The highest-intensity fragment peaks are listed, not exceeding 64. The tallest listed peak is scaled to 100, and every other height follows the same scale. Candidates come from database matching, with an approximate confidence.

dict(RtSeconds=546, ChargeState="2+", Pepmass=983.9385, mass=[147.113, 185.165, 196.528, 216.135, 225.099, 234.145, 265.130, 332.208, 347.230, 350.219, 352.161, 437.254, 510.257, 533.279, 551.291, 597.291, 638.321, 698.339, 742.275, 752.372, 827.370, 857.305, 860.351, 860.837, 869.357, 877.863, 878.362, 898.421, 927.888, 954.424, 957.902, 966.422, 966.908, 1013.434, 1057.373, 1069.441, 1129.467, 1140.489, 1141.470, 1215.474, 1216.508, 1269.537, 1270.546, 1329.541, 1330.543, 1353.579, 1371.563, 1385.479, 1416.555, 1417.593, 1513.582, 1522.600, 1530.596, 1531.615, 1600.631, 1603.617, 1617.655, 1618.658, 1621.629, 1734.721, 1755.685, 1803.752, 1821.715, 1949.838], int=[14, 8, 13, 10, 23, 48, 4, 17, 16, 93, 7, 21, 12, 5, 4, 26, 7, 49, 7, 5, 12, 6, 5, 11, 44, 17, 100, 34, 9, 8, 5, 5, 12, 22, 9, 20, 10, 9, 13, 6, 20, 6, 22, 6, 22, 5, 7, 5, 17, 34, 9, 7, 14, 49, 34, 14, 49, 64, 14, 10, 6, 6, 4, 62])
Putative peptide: LVHSNSNSDDAETSM[Dioxidation]ISK
Match confidence: 90%
Alternatives: none found
Mods: dioxidation on M15 | Monoisotopic mass: 1965.8586 Da | Source protein: Cullin-1 (SMACR_07196, A0A8S8ZRM1) | Position in protein: 474-491 | Measured neutral mass: 1965.862 Da | Residues the ladder does not order: L1-V2, S8-D9
Ions assigned:
- 147.113: y1
- 234.145: y2
- 347.230: y3
- 510.257: y4
- 597.291: y5
- 698.339: y6
- 827.370: y7
- 898.421: y8
- 1013.434: y9
- 1329.541: y12
- 1416.555: y13
- 1530.596: y14
- 1617.655: y15
- 877.863: y16^2
- 350.219: b3
- 437.254: b4
- 551.291: b5
- 638.321: b6
- 752.372: b7
- 954.424: b9
- 1069.441: b10
- 1140.489: b11
- 1269.537: b12
- 216.135: y2-18
- 1513.582: y14-17
- 1600.631: y15-17
- 869.357: y16-17^2
- 332.208: b3-18
- 533.279: b5-18
- 1353.579: b13-17
- 1603.617: b15-17
- 1803.752: b17-17
- 185.165: a2
- 225.099: int(HS)
- 1618.658: y15 iso1

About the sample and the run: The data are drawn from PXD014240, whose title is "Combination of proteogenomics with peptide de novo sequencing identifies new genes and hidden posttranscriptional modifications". The sample originates from Sordaria macrospora. The digest was prepared with trypsin.